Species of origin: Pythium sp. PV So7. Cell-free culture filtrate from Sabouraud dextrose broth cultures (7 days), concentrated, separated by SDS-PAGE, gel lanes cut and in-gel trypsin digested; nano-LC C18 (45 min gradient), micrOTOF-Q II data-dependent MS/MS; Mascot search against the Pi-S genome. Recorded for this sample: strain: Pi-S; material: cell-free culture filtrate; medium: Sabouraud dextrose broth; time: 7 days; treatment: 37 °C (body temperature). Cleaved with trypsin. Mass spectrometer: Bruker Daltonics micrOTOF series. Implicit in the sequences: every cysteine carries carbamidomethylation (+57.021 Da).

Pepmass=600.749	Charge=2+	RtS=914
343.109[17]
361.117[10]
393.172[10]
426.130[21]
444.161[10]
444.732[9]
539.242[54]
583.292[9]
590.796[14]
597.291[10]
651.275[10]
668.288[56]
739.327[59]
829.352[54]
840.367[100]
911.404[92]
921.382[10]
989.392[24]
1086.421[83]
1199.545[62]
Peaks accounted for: 539.242: y4+, 668.288: y5+ +E, 739.327: y6+ +A, 840.367: y7+ +T, 911.404: y8+ +A, 361.117: b3+ +ECA, 343.109: b3-H2O+, 444.161: b4-H2O+
Rank 1: ECATAEFGCR
Probability: 0.99
Other candidates: -
Monoisotopic mass: 1199.4699 Da; Share of listed intensity explained: 56%; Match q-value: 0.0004; Protein match: Uncharacterized protein (P43SY_008155, A0AAD5Q9V4); Neutral mass: 1199.483 Da; Order not fixed by the main ion series: E1-C2, F7-R10